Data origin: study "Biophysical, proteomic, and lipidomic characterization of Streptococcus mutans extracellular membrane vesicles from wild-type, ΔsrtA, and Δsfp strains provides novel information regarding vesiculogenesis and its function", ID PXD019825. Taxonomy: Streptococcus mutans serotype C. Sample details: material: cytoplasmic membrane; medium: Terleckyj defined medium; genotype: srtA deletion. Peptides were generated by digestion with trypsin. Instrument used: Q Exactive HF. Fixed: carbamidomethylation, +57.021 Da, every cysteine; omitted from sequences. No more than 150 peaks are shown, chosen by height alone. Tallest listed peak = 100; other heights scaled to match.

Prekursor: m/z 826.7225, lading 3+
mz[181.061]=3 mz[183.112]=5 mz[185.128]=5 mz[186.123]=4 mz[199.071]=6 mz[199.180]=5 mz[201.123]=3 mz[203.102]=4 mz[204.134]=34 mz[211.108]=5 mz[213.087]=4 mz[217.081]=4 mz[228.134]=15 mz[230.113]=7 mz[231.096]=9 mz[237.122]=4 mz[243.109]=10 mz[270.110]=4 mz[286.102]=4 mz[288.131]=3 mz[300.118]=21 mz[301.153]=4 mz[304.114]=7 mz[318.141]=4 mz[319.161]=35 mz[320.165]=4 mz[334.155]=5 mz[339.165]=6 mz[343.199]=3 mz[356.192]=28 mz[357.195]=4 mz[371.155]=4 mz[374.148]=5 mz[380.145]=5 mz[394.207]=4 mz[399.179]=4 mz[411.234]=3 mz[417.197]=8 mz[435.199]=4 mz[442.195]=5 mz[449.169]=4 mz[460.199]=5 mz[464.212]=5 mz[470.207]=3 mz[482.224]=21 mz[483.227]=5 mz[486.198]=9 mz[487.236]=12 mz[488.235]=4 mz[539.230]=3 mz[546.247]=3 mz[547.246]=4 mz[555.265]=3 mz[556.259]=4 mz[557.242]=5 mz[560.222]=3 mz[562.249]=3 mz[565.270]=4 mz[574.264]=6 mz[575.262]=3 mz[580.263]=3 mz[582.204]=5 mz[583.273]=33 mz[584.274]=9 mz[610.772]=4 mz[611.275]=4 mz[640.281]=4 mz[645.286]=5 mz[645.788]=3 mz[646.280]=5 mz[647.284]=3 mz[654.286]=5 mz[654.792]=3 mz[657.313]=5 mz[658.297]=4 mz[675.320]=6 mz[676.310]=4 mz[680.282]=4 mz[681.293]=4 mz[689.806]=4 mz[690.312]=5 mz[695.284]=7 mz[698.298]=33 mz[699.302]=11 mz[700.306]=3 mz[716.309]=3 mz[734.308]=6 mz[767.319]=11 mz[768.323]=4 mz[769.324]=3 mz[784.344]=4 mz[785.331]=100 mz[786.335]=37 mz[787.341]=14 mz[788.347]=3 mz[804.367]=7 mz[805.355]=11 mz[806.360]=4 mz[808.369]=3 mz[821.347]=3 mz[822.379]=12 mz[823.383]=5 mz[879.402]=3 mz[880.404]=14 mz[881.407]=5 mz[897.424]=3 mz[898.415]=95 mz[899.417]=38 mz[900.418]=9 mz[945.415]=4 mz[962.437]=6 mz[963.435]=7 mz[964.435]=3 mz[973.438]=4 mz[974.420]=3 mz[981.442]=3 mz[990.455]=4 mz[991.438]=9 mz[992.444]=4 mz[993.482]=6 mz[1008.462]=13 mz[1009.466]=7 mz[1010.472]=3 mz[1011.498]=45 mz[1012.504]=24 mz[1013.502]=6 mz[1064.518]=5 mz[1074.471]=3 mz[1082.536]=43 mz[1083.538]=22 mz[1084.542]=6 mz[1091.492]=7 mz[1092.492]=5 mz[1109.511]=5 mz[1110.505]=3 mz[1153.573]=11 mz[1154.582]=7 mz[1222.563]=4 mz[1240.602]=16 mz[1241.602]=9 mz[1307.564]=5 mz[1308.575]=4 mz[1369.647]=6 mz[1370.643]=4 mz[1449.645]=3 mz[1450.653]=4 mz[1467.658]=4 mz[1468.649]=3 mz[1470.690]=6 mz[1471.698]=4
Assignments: 204.134: y2 +GK, 319.161: y3 +N[Deamidated], 482.224: y4 +Y, 583.273: y5 +T, 698.298: y6 +D, 785.331: y7 +S, 898.415: y8 +L, 1011.498: y9 +I, 1082.536: y10 +A, 1153.573: y11 +A, 1240.602: y12 +S, 1369.647: y13 +E, 1470.690: y14 +T, 228.134: b2 +LN, 356.192: b3 +Q, 487.236: b4 +M, 574.264: b5 +S, 822.379: b7 +TF, 1008.462: b8 +W, 1109.511: b9 +T, 1467.658: b13, 186.123: y2-H2O, 301.153: y3-H2O, 464.212: y4-H2O, 680.282: y6-H2O, 767.319: y7-H2O, 880.404: y8-H2O, 993.482: y9-H2O, 1064.518: y10-H2O, 211.108: b2-NH3, 339.165: b3-NH3, 470.207: b4-NH3, 556.259: b5-H2O, 557.242: b5-NH3, 804.367: b7-H2O, 805.355: b7-NH3, 990.455: b8-H2O, 991.438: b8-NH3, 1091.492: b9-H2O, 1307.564: b11-H2O, 1449.645: b13-H2O, 183.112: int. LS-H2O, 185.128: int. AI, 199.071: int. ES-H2O, 201.123: int. LS, 203.102: int. TE-CO, 213.087: int. TE-H2O, 217.081: int. ES, 230.113: int. SAA, 231.096: int. TE, 243.109: int. NQ, 286.102: int. SDT-H2O, 304.114: int. SDT, 334.155: int. FW, 343.199: int. SAAI, 374.148: int. NQM, 380.145: int. DTY, 417.197: int. LSDT, 435.199: int. TFW, 320.165: y3 M+1, 357.195: b3 M+1, 483.227: y4 M+1, 488.235: b4 M+1, 575.262: b5 M+1, 584.274: y5 M+1, 699.302: y6 M+1, 700.306: y6 M+2, 768.323: y7-H2O M+1, 769.324: y7-H2O M+2, 786.335: y7 M+1, 787.341: y7 M+2, 788.347: y7 M+3, 806.360: b7-NH3 M+1, 823.383: b7 M+1, 881.407: y8-H2O M+1, 899.417: y8 M+1, 900.418: y8 M+2, 992.444: b8-NH3 M+1, 1009.466: b8 M+1, 1010.472: b8 M+2, 1012.504: y9 M+1, 1013.502: y9 M+2, 1083.538: y10 M+1, 1084.542: y10 M+2, 1092.492: b9-H2O M+1, 1110.505: b9 M+1, 1154.582: y11 M+1, 1241.602: y12 M+1, 1308.575: b11-H2O M+1, 1370.643: y13 M+1, 1450.653: b13-H2O M+1, 1468.649: b13 M+1, 1471.698: y14 M+1
Sequences that fit:
1) LNQMSTFWTESAAILSDTYN[Deamidated]GK [0.99]
Elemental formula: C109H164N26O38S
Calculated monoisotopic mass: 2477.1421 Da
Precursor mass error: +1.5 ppm
Intensity explained: 81%
Backbone bonds with an ion: 18 of 21
Organism: Streptococcus mutans